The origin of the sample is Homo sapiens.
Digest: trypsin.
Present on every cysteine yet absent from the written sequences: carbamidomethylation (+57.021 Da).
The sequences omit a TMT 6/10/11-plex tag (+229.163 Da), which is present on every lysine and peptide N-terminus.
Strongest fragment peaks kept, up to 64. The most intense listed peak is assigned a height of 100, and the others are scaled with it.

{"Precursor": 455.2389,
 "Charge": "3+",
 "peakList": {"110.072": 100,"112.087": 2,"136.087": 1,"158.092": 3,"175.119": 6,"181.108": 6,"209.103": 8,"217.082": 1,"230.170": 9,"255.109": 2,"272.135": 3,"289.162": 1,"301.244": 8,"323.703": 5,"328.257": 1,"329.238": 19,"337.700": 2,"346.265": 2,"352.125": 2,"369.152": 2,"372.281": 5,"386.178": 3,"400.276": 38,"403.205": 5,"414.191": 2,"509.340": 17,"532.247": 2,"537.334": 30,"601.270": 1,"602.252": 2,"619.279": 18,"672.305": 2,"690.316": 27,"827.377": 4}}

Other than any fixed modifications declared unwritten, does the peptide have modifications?
No, there is none to report.

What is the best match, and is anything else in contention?
#1 VAHHASENNR [high, 99%]

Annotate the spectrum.
110.072 -> Imm-H, 112.087 -> Imm-R-NH3, 158.092 -> y1-NH3, 175.119 -> y1, 181.108 -> AH-CO internal, 209.103 -> AH internal, 217.082 -> SE internal, 230.170 -> tag ion, 272.135 -> y2-NH3, 289.162 -> y2, 301.244 -> a1, 329.238 -> b1, 337.700 -> b4 2+, 372.281 -> a2, 386.178 -> y3-NH3, 400.276 -> b2, 403.205 -> y3, 414.191 -> y7 2+, 509.340 -> a3, 532.247 -> y4, 537.334 -> b3, 601.270 -> y5-H2O, 602.252 -> y5-NH3, 619.279 -> y5, 672.305 -> y6-H2O, 690.316 -> y6, 827.377 -> y7